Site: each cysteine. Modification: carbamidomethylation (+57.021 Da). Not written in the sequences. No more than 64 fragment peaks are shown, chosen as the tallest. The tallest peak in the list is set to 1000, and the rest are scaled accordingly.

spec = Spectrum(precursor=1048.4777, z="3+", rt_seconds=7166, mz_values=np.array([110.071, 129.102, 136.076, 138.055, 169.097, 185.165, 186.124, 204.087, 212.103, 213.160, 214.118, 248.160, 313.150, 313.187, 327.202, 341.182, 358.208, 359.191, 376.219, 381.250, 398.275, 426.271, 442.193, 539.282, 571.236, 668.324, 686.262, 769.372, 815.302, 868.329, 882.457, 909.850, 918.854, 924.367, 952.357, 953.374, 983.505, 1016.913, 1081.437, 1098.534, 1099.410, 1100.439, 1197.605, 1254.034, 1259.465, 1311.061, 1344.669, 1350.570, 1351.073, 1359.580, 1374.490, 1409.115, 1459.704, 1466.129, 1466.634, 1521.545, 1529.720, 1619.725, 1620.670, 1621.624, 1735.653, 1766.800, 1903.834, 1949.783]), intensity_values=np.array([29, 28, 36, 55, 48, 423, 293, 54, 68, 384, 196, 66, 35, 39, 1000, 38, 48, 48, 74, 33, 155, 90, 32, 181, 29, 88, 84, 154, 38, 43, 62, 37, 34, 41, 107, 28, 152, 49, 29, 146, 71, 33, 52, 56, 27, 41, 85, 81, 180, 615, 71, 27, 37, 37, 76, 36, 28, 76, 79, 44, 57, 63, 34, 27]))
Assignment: IVNVPNTEEDEHFCDFVDTLTEYQTK
Probability correct: 0.99
Molecular formula: C137H203N33O50S; Calculated monoisotopic mass: 3142.4077 Da; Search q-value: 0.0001; Protein match: Rod cGMP-specific 3',5'-cyclic phosphodiesterase subunit alpha (PDE6A, P11541); Species: Bos taurus
Ion assignments:
110.07 imm H
129.10 y_1-H2O
136.08 imm Y
185.17 a_2
186.12 int VN-CO
212.10 int PN
213.16 b_2
214.12 int VN
248.16 y_2
313.15 int PNT
313.19 int VNV
327.20 b_3
358.21 y_3-H2O
359.19 y_3-NH3
376.22 y_3
398.28 a_4
426.27 b_4
442.19 int PNTE
539.28 y_4
571.24 int PNTEE
668.32 y_5
686.26 int PNTEED
769.37 y_6
882.46 y_7
983.51 y_8
1098.53 y_9
1197.61 y_10
1254.03 y_20 2+
1311.06 y_21 2+
1344.67 y_11
1350.57 y_22-H2O 2+
1351.07 y_22-NH3 2+
1359.58 y_22 2+
1409.12 y_23 2+
1459.70 y_12
1466.13 y_24 2+
1466.63 y_24 2+ isotope
1619.73 y_13
1766.80 y_14

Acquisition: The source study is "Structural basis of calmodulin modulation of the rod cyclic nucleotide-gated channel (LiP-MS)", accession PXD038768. Species of origin: Bos taurus. Proteolysis was carried out with trypsin. The instrument in this experiment was Orbitrap Exploris 480; ions were fragmented by HCD.